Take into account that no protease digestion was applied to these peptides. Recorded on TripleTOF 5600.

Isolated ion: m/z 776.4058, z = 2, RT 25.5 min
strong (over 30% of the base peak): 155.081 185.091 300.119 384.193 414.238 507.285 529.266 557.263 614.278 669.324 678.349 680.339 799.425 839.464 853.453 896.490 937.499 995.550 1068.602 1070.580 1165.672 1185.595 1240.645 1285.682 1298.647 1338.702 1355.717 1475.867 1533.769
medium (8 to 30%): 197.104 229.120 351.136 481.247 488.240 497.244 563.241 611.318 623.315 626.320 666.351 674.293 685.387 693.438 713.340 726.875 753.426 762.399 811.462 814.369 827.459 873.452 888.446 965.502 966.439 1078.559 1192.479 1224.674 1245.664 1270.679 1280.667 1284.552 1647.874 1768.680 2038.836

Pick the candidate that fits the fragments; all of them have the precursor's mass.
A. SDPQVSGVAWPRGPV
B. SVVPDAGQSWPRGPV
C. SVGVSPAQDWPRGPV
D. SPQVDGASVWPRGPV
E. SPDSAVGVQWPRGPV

(E)
The b and y ion matches total 4 for A, 3 for B, 2 for C, 3 for D and 10 for E.

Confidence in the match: 90%
Marked peaks: 185.09 is b2; 300.12 is b3; 529.27 is a6; 557.26 is b6; 614.28 is b7; 669.32 is b13 2+; 713.34 is b8; 839.46 is y7; 995.55 is y9; 1165.67 is y11; 1280.67 is b12